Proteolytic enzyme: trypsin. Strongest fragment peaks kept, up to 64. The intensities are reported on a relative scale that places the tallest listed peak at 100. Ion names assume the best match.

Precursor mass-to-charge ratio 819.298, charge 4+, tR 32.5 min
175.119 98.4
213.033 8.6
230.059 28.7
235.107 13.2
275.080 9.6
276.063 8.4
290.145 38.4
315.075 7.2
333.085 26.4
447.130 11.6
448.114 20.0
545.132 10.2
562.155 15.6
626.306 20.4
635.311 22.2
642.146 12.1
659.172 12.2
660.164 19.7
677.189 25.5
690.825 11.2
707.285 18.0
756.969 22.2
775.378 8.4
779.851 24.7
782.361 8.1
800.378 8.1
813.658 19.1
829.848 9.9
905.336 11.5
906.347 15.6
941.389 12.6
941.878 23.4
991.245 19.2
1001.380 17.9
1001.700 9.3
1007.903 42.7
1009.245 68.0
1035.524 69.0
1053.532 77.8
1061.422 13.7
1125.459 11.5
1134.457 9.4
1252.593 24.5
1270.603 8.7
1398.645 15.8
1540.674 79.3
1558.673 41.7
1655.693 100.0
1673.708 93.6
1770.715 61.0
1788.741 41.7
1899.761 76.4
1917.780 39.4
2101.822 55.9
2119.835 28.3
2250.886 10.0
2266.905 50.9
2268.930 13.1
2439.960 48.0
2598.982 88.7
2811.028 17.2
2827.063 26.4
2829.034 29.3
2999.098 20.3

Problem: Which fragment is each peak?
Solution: 175.119: y(1) +R, 290.145: y(2) +D, 800.378: y(6), 1053.532: y(8) +PR, 635.311: y(10)(2+) +SE, 1398.645: y(11) +E, 1558.673: y(12) +C(cam), 779.851: y(12)(2+), 1673.708: y(13) +D, 1788.741: y(14) +D, 1917.780: y(15) +E, 2119.835: y(17) +SD, 707.285: y(17)(3+), 2266.905: y(18) +F, 813.658: y(20)(3+) +GD, 2598.982: y(21) +C(cam), 905.336: y(22)(3+) +D, 275.080: b(2) +C(cam)N, 447.130: b(4) +GD, 782.361: y(6)-H2O, 1035.524: y(8)-H2O, 1252.593: y(10)-NH3, 626.306: y(10)-H2O(2+), 690.825: y(11)-H2O(2+), 1540.674: y(12)-H2O, 1655.693: y(13)-H2O, 1770.715: y(14)-H2O, 1899.761: y(15)-H2O, 1007.903: y(16)-H2O(2+), 2101.822: y(17)-H2O, 1125.459: y(18)-NH3(2+), 2811.028: y(23)-NH3, 315.075: b(3)-NH3, 659.172: b(6)-NH3, 991.245: b(9)-NH3, 235.107: FS internal, 276.063: DC(cam) internal, 333.085: DC(cam)G internal, 448.114: DC(cam)GD internal

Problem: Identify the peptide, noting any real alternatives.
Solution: C(cam)NGDNDC(cam)GDFSDEDDC(cam)ESEPRPPC(cam)RDR
Confidence: secure

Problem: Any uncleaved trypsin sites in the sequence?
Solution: Missed after R25; count 1.

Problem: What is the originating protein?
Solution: Complement component C9 (C9, P02748), residues 119 to 145.

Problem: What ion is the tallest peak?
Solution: At m/z 1655.693: y(13)-H2O, corresponding to the last 13 residues (DCESEPRPPCRDR), charge 1+ after loss of water.

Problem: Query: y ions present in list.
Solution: y1, y2, y6, y8, y10, y11, y12, y13, y14, y15, y17, y18, y20, y21 and y22.